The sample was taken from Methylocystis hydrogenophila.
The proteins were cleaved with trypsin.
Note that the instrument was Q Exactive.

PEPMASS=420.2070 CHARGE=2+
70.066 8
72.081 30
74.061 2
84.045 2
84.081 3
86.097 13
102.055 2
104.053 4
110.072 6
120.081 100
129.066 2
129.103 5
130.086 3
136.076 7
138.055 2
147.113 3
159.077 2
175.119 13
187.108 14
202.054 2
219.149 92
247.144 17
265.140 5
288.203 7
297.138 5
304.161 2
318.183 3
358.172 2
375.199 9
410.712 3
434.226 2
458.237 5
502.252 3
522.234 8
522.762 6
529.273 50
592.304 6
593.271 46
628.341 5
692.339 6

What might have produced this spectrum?
FVAM[Oxidation]AER (99%)

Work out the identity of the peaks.
175.119 y1, 304.161 y2, 375.199 y3, 522.234 y4, 593.271 y5, 297.138 y5++, 692.339 y6, 247.144 b2, 318.183 b3, 358.172 y3-NH3, 458.237 y4-CH4SO, 529.273 y5-CH4SO, 265.140 y5-CH4SO++, 628.341 y6-CH4SO, 219.149 a2, 72.081 Imm-V, 84.045 Imm-E-H2O, 102.055 Imm-E, 104.053 Imm-M, 120.081 Imm-F

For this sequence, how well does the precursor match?
Calc. m/z 420.2076, error -1.5 ppm.